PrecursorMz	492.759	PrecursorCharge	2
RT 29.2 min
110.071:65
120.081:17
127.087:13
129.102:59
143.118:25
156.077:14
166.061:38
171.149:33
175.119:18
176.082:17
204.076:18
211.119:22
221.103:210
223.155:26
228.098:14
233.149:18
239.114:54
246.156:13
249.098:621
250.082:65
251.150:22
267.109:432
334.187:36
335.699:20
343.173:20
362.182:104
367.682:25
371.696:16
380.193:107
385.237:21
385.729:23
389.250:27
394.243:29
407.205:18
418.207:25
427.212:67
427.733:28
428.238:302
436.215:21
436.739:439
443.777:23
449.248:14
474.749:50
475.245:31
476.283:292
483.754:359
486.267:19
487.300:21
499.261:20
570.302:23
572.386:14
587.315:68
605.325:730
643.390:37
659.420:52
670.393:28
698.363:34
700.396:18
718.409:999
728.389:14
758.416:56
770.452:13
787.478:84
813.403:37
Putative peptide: EHIESRTL - almost certain, 99%
Chemical formula: C41H69N13O15; From protein: Perilipin-2 (PLIN2, Q99541); Position in protein: 304-311; Order not shown by the fragments: none
Assignments: 718.409 [y6], 605.325 [y5], 249.098 [b2-H2O], 267.109 [b2], 483.754 [p-H2O^2+], 428.238 [y7^2+], 476.283 [y4], 380.193 [b3], 362.182 [b3-H2O], 587.315 [y5-H2O], 427.212 [b7^2+], 110.071 [imm. H], 239.114 [a2], 389.250 [y3], 223.155 [int. HI-CO], 367.682 [b6-H2O^2+], 418.207 [b7-H2O^2+], 251.150 [int. HI], 486.267 [int. IESR], 700.396 [y6-H2O], 233.149 [y2]
Probably co-isolated: ARDGVAQRL (2+), giving 343.173 [b3], 487.300 [y4], 499.261 [b5], 570.302 [b6], 643.390 [y6], 758.416 [y7]

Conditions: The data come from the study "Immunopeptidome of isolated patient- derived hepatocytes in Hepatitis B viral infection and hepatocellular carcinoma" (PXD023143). In terms of species, the sample is from Homo sapiens. Sample conditions: extract: HLA-I bound peptides (immunoprecipitation). The samples were not digested with a protease. The measurements used Orbitrap Fusion Lumos as the mass spectrometer and HCD for fragmentation.